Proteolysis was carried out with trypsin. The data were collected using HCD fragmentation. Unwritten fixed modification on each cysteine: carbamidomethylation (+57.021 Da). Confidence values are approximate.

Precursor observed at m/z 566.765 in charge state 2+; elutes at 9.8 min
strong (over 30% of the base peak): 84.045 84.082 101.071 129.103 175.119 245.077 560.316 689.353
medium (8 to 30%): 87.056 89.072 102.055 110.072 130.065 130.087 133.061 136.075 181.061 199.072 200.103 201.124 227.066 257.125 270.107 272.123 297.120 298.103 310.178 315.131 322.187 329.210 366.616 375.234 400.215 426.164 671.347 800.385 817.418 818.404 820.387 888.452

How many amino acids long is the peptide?
It has 10 residues.

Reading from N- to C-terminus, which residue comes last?
It is arginine (R).

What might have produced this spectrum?
EDAQEGQSIR (99%)

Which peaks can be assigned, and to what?
560.316 (y5), 689.353 (y6), 101.071 (Q immonium), 84.045 (E-H2O immonium), 175.119 (y1), 245.077 (b2), 800.385 (y7-NH3), 298.103 (b3-H2O), 375.234 (y3), 201.124 (int(SI)), 227.066 (b2-H2O), 102.055 (a1), 200.103 (int(AQ)), 888.452 (y8), 817.418 (y7), 315.131 (int(DAQ)), 426.164 (b4-H2O), 671.347 (y6-H2O)

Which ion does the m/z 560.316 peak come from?
The identity of the m/z 560.316 peak is y5: the last 5 residues (GQSIR), charge 1+.